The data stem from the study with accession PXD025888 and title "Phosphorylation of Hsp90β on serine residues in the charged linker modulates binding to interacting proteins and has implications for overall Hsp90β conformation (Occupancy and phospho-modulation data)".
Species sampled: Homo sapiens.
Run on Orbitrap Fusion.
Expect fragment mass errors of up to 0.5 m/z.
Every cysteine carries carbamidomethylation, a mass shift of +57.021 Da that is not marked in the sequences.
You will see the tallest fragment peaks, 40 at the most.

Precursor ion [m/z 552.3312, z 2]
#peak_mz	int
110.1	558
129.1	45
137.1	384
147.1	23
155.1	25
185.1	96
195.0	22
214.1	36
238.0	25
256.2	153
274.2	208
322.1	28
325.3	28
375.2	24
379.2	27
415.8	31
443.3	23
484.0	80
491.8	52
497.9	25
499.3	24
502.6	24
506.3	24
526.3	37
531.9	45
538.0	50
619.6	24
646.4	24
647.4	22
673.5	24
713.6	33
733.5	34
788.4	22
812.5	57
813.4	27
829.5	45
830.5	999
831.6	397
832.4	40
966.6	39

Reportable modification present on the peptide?
Yes, this peptide has a heavy SILAC label on K2 and a heavy SILAC label on R9.

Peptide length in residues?
Number of residues: 9.

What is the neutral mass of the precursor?
Applying (m/z − 1.00728) × 2 yields 1102.648 Da.

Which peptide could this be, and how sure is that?
HK(+8)PNLIAHR(+10)
Match probability: 99%
Could also be: none found

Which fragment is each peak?
185.1 [y1] | 256.2 [b2-H2O] | 274.2 [b2] | 322.1 [y2] | 375.2 [y3-H2O] | 415.8 [y7^2] | 484.0 [y8^2] | 506.3 [y4] | 733.5 [y6] | 812.5 [y7-H2O] | 830.5 [y7] | 831.6 [y7 13C] | 966.6 [y8]

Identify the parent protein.
DNA-binding protein REPIN1 (REPIN1, Q9BWE0), residues 247 to 255.